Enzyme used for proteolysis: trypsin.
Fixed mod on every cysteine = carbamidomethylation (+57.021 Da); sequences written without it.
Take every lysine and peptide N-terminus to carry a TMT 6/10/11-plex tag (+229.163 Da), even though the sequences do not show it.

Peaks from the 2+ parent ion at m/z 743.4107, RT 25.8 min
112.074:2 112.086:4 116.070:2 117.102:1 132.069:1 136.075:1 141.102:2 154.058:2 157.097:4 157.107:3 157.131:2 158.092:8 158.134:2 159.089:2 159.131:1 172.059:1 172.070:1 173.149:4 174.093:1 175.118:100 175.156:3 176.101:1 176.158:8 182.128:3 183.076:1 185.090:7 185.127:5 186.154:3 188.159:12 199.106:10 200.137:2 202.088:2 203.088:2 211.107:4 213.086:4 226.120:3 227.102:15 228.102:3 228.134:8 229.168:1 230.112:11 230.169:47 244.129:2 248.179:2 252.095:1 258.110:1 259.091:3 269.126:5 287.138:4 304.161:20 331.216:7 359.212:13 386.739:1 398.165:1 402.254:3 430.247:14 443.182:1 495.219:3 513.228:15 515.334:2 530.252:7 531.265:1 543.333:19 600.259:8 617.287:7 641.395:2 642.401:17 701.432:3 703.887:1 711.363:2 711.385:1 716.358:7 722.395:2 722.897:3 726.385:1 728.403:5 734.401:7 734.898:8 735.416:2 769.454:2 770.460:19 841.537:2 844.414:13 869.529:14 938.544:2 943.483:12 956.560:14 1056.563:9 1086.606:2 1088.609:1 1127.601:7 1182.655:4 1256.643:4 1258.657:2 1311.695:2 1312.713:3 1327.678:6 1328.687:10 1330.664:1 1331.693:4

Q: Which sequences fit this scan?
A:
- EAIVQVSPEER	0.99

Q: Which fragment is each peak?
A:
112.086: R-NH3 immonium
157.097: internal SP-CO
157.107: y1-H2O
158.092: y1-NH3
175.118: y1
185.090: internal SP
185.127: internal AI
199.106: internal PE-CO
200.137: internal VQ-CO
227.102: internal PE
228.134: internal VQ
230.169: intact tag
259.091: internal EE
287.138: y2-NH3
304.161: y2
331.216: a1
359.212: b1
402.254: a2
430.247: b2
513.228: y4-NH3
515.334: a3
530.252: y4
543.333: b3
600.259: y5-NH3
617.287: y5
642.401: b4
716.358: y6
734.401: precursor-H2O 2+
734.898: precursor-NH3 2+
770.460: b5
841.537: a6
844.414: y7
869.529: b6
938.544: b7-H2O
943.483: y8
956.560: b7
1056.563: y9
1127.601: y10
1182.655: b9
1311.695: b10

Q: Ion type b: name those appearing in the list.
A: b1, b2, b3, b4, b5, b6, b7, b9 and b10.

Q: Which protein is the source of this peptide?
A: Phosphoenolpyruvate carboxylase 4 (HaLaN_29239, A0A6A0ABZ8, Haematococcus lacustris), residues 86 to 96; it is shared, with other genes numbering 1.

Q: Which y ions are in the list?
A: y1, y2, y4, y5, y6, y7, y8, y9 and y10.